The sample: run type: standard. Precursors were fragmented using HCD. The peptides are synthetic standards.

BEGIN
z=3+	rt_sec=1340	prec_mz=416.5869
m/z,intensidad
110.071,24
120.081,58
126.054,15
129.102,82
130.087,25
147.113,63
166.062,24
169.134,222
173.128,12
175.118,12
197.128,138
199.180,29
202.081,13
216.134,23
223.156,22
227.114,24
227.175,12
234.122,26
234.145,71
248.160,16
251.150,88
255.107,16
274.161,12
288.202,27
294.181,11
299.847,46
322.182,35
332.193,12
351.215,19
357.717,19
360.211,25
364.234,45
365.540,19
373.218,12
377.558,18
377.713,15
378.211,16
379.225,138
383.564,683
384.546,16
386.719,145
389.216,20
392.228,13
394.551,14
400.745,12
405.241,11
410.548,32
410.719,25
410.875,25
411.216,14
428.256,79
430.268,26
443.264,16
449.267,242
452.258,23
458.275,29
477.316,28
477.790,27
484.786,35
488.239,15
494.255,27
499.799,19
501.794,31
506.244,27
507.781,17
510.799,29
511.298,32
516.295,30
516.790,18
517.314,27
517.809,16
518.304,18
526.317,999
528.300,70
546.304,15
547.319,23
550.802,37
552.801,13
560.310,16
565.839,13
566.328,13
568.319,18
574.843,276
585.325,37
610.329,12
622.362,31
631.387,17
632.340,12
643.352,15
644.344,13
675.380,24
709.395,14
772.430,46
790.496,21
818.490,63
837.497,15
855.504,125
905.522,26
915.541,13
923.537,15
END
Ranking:
1) VPPVPRTAPVSK (confident, 99%)
Elemental formula: C57H98N16O15; Error: -0.7 ppm; Bond coverage: 8 of 11; Precursor neutral mass: 1246.739 Da
Assignments: 147.113 -> y1, 234.145 -> y2, 430.268 -> y4, 855.504 -> y8, 428.256 -> y8++, 477.790 -> y9++, 526.317 -> y10++, 351.215 -> y10+++, 574.843 -> y11++, 383.564 -> y11+++, 197.128 -> b2, 294.181 -> b3, 818.490 -> b8, 915.541 -> b9, 458.275 -> b9++, 129.102 -> y1-H2O, 130.087 -> y1-NH3, 216.134 -> y2-H2O, 585.325 -> y6-NH3, 837.497 -> y8-H2O, 517.314 -> y10-H2O++, 517.809 -> y10-NH3++, 565.839 -> y11-H2O++, 566.328 -> y11-NH3++, 400.745 -> b8-H2O++, 449.267 -> b9-H2O++, 169.134 -> a2, 790.496 -> a8, 622.362 -> internal-PVPRTA
Apparently also in the isolation window: LHLLPGASKANK, 3+, precursor 416.92. Ions: 251.150 -> b2, 332.193 -> y3, 364.234 -> b3, 477.316 -> b4, 547.319 -> y5, 675.380 -> y7, 772.430 -> y8